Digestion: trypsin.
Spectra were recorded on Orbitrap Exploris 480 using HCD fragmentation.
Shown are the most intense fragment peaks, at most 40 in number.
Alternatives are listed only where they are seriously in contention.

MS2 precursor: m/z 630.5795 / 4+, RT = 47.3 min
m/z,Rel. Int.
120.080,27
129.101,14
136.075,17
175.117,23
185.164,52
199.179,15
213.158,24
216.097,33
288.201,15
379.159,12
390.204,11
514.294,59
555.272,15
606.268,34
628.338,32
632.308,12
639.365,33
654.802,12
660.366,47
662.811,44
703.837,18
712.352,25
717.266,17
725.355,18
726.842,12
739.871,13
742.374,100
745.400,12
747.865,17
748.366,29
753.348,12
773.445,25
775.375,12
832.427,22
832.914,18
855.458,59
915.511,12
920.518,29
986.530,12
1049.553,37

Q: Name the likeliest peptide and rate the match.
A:
  TNYSNPPTHGAAIVAAVLNNPELR, probability 99%

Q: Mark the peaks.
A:
- Y immonium, 136.075
- y1, 175.117
- IV-CO internal, 185.164
- IV internal, 213.158
- b2, 216.097
- y2, 288.201
- b3, 379.159
- y4, 514.294
- b12 2+, 606.268
- y5, 628.338
- b13 2+, 662.811
- b14-NH3 2+, 703.837
- b14 2+, 712.352
- y6-NH3, 725.355
- y6, 742.374
- b15 2+, 747.865
- b15 2+ iso1, 748.366
- b17 2+, 832.914
- y7, 855.458

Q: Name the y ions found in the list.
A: y1, y2, y4, y5, y6 and y7.